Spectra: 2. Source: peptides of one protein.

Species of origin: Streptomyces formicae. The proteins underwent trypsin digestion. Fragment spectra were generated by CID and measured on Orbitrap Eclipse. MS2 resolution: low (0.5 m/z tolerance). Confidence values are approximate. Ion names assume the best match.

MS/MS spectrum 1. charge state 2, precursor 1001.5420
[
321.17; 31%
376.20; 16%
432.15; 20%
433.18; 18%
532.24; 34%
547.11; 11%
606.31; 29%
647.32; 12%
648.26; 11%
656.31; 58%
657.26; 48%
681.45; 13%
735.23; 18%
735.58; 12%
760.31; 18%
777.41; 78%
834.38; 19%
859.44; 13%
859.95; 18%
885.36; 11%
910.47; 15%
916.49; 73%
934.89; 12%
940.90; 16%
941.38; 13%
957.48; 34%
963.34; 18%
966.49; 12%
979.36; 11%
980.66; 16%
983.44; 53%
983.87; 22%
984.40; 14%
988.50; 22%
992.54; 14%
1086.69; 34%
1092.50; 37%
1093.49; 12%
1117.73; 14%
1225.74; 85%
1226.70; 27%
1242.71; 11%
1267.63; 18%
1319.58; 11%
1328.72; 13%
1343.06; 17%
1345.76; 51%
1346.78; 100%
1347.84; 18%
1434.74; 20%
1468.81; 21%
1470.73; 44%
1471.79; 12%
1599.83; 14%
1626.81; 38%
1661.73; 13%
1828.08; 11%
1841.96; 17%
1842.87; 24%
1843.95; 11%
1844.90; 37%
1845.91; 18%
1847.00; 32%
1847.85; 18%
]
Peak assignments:
532.24 y4
647.32 y5
760.31 y6
859.44 y7
916.49 y8
1225.74 y11
1468.81 y14
735.23 y14^2
1626.81 y16
376.20 b1
777.41 b6
1086.69 b9
1242.71 b11
1470.73 b13
1599.83 b14
1828.08 b16
992.54 prec-H2O^2
1226.70 y11 iso1
1471.79 b13 iso1
Leading candidate: (+304.21)-AGTGGEPLVGVIDEVER
Conf.: 99%
Competing matches: n/a

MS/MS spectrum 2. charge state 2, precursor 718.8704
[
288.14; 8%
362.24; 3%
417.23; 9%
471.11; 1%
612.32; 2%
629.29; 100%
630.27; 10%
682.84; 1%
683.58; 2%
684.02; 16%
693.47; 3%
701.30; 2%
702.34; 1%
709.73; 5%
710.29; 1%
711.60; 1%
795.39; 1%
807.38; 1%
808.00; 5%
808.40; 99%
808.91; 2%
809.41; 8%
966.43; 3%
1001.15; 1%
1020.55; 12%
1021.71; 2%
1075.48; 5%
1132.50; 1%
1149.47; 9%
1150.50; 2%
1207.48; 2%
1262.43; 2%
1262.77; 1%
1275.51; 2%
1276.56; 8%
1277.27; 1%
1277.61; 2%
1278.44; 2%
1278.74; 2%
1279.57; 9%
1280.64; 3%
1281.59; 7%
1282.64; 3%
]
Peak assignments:
288.14 y2
417.23 y3
629.29 y5
1075.48 y9
362.24 b1
693.47 b4
808.40 b5
1020.55 b7
1149.47 b8
709.73 prec-H2O^2
630.27 y5 iso1
1021.71 b7 iso1
1150.50 b8 iso1
Leading candidate: (+304.21)-GPSFDPDELR
Conf.: 99%
Competing matches: n/a

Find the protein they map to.
Polymerase nucleotidyl transferase domain-containing protein (KY5_1927c, A0A291Q626).

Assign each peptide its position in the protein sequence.
GPSFDPDELR (52-61), AGTGGEPLVGVIDEVER (234-250).

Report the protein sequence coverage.
Sequence coverage: 27/262 residues, 10%.